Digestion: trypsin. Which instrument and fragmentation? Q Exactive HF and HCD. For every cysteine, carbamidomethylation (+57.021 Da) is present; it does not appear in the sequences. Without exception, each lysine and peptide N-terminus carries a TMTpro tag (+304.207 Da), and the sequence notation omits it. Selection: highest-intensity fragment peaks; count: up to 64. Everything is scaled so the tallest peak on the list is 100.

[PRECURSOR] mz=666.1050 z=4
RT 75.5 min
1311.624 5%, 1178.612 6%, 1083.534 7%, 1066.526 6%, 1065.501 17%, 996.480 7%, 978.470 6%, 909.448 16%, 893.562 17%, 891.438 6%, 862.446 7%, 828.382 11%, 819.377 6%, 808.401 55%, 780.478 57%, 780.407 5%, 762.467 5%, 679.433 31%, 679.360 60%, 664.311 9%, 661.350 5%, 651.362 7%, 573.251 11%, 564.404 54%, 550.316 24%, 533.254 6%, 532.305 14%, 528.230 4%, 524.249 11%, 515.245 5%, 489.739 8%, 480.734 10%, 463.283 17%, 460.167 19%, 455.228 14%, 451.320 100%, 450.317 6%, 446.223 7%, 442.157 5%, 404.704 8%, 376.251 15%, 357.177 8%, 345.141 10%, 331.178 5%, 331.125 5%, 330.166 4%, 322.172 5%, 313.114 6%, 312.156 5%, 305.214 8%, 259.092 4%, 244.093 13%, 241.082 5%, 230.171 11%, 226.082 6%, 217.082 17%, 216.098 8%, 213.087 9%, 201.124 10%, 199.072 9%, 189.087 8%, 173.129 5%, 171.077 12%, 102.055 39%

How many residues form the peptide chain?
Residue count: 19.

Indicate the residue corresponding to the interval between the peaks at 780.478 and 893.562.
The spacing of 113.084 matches leucine or isoleucine (L/I), whose residue mass is 113.084.

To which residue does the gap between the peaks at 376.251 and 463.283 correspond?
gap=87.032; residue=serine (S); residue mass=87.032

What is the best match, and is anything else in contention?
  ASSEETSSIDTNELITDLK (secure, 99%)

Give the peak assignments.
102.055 [imm(E)] | 171.077 [internal TS-H2O] | 173.129 [internal SI-CO] | 189.087 [internal TS] | 199.072 [internal SE-H2O] | 201.124 [internal SI] | 216.098 [internal TN] | 217.082 [internal SE] | 226.082 [internal NE-H2O] | 241.082 [internal EE-H2O] | 244.093 [internal NE] | 259.092 [internal EE] | 305.214 [tag ion] | 312.156 [internal IDT-H2O] | 313.114 [internal DTN-H2O] | 330.166 [internal IDT] | 331.125 [internal DTN] | 345.141 [internal TNE] | 357.177 [internal NEL] | 376.251 [b1] | 451.320 [y1] | 460.167 [internal DTNE] | 463.283 [b2] | 532.305 [b3-H2O] | 550.316 [b3] | 564.404 [y2] | 651.362 [a4] | 661.350 [b4-H2O] | 679.360 [b4] | 679.433 [y3] | 762.467 [y4-H2O] | 780.407 [a5] | 780.478 [y4] | 808.401 [b5] | 891.438 [b6-H2O] | 893.562 [y5] | 909.448 [b6] | 978.470 [b7-H2O] | 996.480 [b7] | 1065.501 [b8-H2O] | 1311.624 [b10]

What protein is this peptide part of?
Protein CURVATURE THYLAKOID 1A, chloroplastic (CURT1A, O04616), residues 63 to 81 (shared; other genes: 1).

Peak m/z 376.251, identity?
At m/z 376.251 the ion is b1, which denotes the first residue (A), charge 1+.